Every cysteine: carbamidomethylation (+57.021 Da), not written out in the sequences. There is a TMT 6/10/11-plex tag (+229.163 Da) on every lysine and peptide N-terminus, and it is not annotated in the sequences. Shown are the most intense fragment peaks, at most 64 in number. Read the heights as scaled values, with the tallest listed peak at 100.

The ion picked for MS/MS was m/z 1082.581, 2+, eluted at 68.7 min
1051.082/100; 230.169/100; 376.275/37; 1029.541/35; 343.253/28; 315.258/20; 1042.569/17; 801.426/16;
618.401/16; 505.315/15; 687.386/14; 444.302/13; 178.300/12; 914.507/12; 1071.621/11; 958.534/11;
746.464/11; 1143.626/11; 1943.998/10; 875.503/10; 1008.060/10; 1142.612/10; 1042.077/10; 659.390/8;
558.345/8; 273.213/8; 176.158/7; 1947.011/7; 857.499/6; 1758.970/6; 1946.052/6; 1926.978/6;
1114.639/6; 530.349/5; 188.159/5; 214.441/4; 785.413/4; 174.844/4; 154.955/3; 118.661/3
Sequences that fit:
1. LTNENLDLM[Oxidation]EQLEK | 0.99
Explained intensity: 62%
Bonds covered: 13 of 13
Neutral mass: 2163.147 Da
Identified fragments: 230.169 (intact tag), 376.275 (y1), 1029.541 (b7), 343.253 (b1), 315.258 (a1), 801.426 (b5), 618.401 (y3), 505.315 (y2), 687.386 (b4), 444.302 (b2), 914.507 (b6), 1071.621 (y7-CH4SO), 958.534 (y6-CH4SO), 746.464 (y4), 875.503 (y5), 1142.612 (b8), 659.390 (a4), 558.345 (b3), 857.499 (y5-H2O), 530.349 (a3)

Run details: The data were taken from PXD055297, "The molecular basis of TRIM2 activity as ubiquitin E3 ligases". Species in the dataset: Homo sapiens and Mus musculus. Recorded for this sample: method: TMT isobaric labelling, high pH reversed-phase fractionation, nanoLC-MS/MS DDA; fraction: fraction 10. Enzymatic digestion was performed using trypsin. Spectra were acquired by HCD fragmentation.